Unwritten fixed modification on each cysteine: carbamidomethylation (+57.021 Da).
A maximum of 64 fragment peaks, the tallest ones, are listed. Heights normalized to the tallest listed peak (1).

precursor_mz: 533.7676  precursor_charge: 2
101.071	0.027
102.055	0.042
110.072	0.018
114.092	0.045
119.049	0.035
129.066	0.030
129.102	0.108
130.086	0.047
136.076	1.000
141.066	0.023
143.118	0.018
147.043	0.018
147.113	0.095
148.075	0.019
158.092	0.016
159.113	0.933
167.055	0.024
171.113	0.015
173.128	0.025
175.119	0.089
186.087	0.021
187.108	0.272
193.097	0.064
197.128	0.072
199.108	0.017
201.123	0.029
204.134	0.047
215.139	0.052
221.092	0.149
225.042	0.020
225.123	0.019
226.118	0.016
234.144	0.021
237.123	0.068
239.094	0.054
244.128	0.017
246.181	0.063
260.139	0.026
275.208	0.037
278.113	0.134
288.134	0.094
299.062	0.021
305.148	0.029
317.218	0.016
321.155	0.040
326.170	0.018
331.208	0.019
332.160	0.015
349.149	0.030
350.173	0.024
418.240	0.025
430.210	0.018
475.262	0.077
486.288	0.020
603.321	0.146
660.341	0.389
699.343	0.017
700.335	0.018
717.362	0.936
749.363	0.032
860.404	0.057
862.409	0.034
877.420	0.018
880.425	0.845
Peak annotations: 101.071 [internal GA-CO], 129.066 [internal GA], 136.076 [Imm-Y], 158.092 [y1-NH3+], 159.113 [a2+], 175.119 [y1+], 186.087 [internal GGA], 187.108 [b2+], 193.097 [internal YG-CO], 221.092 [internal YG], 226.118 [internal SGV-H2O], 244.128 [internal SGV], 278.113 [internal YGG], 331.208 [y3+], 332.160 [b3-H2O+], 349.149 [internal YGGA], 350.173 [b3+], 418.240 [y4+], 475.262 [y5+], 603.321 [y7+], 660.341 [y8+], 700.335 [y9-NH3+], 717.362 [y9+], 862.409 [y10-H2O+], 880.425 [y10+]
Putative peptide: SVYGGAGGSGVR
Confidence: 0.99
Other possibilities: none found
Mods: none | Calculated mass: 1065.5203 Da | Error: +0.3 ppm | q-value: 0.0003 | Termini: one end was not made by the enzyme | Order not fixed by the main ion series: S1-V2, A6-G7, G10-V11

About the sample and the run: The sample under study is from Danio rerio. The study tests how loss of Opa1, the gene behind autosomal optic atrophy, affects mitochondrial proteins in vivo, using zebrafish opa1 crispant larvae. Heads of opa1 crispant and buffer-injected control larvae at about 123 hours post fertilisation were compared by label-free proteomics. Experimental condition: material: larval heads. The protease used was trypsin. The instrument in this experiment was Q Exactive. Multiply charged fragments may be listed at their singly charged m/z, since the data were charge-deconvoluted.